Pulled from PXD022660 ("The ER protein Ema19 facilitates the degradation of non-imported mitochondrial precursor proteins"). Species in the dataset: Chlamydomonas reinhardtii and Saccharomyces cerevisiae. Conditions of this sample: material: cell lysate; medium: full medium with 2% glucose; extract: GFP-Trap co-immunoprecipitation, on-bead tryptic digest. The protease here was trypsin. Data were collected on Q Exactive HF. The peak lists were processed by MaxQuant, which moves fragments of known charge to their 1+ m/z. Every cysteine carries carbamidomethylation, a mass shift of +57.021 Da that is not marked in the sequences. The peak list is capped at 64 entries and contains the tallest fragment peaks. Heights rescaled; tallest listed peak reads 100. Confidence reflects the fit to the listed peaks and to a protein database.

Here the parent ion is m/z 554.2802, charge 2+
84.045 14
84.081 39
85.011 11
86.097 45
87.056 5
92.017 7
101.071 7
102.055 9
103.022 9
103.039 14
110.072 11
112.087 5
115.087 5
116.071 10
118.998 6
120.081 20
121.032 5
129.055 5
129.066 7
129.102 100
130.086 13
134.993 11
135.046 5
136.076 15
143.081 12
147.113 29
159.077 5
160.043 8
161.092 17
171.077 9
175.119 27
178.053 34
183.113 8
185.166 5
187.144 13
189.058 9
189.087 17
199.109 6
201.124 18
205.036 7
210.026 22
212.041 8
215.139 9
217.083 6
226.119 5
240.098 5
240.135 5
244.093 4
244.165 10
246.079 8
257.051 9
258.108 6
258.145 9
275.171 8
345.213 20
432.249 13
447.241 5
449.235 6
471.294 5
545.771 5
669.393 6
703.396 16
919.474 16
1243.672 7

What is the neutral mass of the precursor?
1106.546 Da, which is the difference m/z − 1.00728 multiplied by 2.

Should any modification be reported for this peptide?
No.

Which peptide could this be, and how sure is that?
{"STSESALSPTK": "99%"}

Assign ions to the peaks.
129.102  y1-H2O
86.097  imm(L/I)
84.081  imm(K-NH3)
147.113  y1
345.213  y3
189.087  b2
161.092  a2
703.396  y7
919.474  y9
84.045  imm(E-H2O)
130.086  y1-NH3
432.249  y4
102.055  imm(E)
171.077  b2-H2O
258.108  b3-H2O
545.771  p-NH3^2

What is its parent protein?
Serine/threonine-protein kinase BCK1/SLK1/SSP31 (BCK1, Q01389, Saccharomyces cerevisiae), residues 259 to 269.

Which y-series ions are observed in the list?
y1, y3, y4, y7 and y9.

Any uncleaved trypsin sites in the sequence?
Missed sites: 0.